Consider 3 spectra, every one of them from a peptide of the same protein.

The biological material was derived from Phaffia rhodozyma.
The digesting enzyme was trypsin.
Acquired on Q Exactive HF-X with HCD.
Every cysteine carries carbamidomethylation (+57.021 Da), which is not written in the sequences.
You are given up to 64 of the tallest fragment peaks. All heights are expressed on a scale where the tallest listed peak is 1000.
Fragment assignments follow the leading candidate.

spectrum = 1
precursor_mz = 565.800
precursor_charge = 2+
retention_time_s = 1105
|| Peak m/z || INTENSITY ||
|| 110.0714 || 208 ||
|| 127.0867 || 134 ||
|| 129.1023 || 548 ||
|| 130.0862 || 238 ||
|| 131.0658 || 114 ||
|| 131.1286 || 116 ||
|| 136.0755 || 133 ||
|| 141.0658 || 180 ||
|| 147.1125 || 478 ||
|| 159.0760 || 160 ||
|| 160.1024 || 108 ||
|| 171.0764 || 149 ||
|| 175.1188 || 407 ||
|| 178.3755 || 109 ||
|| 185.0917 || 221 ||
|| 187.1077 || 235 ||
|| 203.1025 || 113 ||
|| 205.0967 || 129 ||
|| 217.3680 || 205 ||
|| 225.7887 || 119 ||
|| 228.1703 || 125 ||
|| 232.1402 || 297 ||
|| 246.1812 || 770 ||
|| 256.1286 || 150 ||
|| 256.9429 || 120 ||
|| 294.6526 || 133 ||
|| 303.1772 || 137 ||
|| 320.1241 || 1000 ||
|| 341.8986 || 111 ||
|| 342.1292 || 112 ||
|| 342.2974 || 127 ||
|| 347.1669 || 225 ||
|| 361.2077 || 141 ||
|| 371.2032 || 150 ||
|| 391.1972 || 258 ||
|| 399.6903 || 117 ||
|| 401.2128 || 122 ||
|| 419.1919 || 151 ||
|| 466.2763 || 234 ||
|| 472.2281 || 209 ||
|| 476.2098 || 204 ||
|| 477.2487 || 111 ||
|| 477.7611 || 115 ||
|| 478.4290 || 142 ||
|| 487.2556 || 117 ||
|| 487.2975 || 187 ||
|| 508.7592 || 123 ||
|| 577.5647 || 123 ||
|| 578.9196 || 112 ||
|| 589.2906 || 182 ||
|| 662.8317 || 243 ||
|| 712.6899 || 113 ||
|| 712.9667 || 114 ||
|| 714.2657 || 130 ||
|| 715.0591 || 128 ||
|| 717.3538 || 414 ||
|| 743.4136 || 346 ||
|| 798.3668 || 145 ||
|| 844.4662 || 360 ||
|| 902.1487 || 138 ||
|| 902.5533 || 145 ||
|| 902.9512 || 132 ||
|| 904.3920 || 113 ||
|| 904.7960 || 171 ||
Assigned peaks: 175.1188 -> y1+ +R, 232.1402 -> y2+ +G, 303.1772 -> y3+ +A, 487.2975 -> y5+ +AI, 743.4136 -> y8+ +GAQ, 844.4662 -> y9+ +T, 159.0760 -> b2+ +AS, 477.7611 -> y10-H2O++, 141.0658 -> b2-H2O+
ID: ASQTGAQAIAGR, secure

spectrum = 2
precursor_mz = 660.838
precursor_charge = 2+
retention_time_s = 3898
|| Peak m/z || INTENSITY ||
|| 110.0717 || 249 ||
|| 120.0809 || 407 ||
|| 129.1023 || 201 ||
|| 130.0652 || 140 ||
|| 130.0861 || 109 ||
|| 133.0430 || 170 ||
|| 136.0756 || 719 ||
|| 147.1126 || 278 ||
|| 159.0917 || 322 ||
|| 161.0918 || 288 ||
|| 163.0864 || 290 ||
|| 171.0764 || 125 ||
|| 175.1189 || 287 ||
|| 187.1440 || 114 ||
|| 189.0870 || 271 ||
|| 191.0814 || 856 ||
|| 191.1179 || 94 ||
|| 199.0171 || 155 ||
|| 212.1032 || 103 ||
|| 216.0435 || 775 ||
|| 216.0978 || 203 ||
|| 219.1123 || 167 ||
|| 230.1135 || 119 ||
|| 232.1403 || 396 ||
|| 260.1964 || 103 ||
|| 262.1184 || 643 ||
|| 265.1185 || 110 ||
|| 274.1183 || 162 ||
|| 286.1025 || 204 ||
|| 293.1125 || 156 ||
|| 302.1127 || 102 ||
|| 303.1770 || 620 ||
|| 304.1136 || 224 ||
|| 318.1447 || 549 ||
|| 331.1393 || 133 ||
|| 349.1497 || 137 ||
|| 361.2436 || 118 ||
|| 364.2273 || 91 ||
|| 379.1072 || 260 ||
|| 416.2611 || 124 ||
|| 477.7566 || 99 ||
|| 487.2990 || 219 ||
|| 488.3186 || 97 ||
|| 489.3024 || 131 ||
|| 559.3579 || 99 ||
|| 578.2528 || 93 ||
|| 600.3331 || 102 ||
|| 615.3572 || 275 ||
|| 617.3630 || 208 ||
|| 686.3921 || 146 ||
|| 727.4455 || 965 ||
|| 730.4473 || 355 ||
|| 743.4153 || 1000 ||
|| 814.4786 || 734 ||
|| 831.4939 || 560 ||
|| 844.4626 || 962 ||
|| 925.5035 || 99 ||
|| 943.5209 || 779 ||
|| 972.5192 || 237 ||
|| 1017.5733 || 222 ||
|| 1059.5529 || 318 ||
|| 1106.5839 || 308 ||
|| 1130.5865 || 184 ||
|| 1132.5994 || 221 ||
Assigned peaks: 175.1189 -> y1+ +R, 232.1403 -> y2+ +G, 303.1770 -> y3+ +A, 416.2611 -> y4+ +I, 487.2990 -> y5+ +A, 615.3572 -> y6+ +Q, 686.3921 -> y7+ +A, 743.4153 -> y8+ +G, 844.4626 -> y9+ +T, 972.5192 -> y10+ +Q, 1059.5529 -> y11+ +S, 1130.5865 -> y12+ +A, 191.0814 -> b1+ +[Carbamyl]-F, 262.1184 -> b2+ +A, 349.1497 -> b3+ +S, 578.2528 -> b5+ +QT, 477.7566 -> y10-H2O++, 331.1393 -> b3-H2O+, 163.0864 -> a1+, 212.1032 -> int. TGA-H2O, 230.1135 -> int. TGA, 120.0809 -> Imm-F
ID: [Carbamyl]-FASQTGAQAIAGR, probable

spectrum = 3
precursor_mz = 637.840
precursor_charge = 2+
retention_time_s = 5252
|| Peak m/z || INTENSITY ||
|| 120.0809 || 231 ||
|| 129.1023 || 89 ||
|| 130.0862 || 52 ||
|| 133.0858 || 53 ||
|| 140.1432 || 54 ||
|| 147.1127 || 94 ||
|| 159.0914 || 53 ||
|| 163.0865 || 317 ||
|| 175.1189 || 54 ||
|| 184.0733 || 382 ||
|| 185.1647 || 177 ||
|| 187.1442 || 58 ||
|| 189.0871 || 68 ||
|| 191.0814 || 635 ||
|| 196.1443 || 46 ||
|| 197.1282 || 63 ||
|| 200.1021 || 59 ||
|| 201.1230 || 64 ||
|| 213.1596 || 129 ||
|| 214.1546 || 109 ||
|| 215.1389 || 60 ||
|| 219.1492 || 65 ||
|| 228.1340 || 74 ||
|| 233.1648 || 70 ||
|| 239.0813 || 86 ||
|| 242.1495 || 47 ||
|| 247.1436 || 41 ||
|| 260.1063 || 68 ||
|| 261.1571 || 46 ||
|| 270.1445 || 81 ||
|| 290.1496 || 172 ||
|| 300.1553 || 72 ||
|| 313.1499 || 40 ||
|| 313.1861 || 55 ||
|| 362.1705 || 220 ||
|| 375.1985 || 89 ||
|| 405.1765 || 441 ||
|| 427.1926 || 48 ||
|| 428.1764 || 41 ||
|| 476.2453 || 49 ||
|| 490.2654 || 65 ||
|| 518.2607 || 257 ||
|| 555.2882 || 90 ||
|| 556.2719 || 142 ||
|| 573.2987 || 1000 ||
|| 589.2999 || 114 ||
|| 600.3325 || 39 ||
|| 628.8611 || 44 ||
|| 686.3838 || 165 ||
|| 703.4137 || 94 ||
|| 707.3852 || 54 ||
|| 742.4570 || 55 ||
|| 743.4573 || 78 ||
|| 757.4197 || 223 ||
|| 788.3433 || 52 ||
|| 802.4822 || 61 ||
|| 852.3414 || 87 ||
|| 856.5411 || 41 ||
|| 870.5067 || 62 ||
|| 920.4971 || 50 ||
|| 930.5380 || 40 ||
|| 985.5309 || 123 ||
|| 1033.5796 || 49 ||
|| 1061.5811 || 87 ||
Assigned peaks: 147.1127 -> y1+ +K, 261.1571 -> y2+ +N, 375.1985 -> y3+ +N, 476.2453 -> y4+ +T, 573.2987 -> y5+ +P, 686.3838 -> y6+ +I, 757.4197 -> y7+ +A, 870.5067 -> y8+ +I, 985.5309 -> y9+ +D, 191.0814 -> b1+ +[Carbamyl]-F, 290.1496 -> b2+ +V, 405.1765 -> b3+ +D, 518.2607 -> b4+ +I, 589.2999 -> b5+ +A, 129.1023 -> y1-H2O+, 130.0862 -> y1-NH3+, 555.2882 -> y5-H2O+, 556.2719 -> y5-NH3+, 163.0865 -> a1+, 490.2654 -> a4+, 300.1553 -> int. DIA, 313.1499 -> int. PTN, 427.1926 -> int. PTNN, 120.0809 -> Imm-F
ID: [Carbamyl]-FVDIAIPTNNK, probable

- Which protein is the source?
  Small ribosomal subunit protein uS2 (RPS0, A0A0F7SN32).

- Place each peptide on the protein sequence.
  FASQTGAQAIAGR (92-104), ASQTGAQAIAGR (93-104), FVDIAIPTNNK (158-168).

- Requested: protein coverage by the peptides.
  The sequence coverage is 24 of 294 residues, equal to 8%.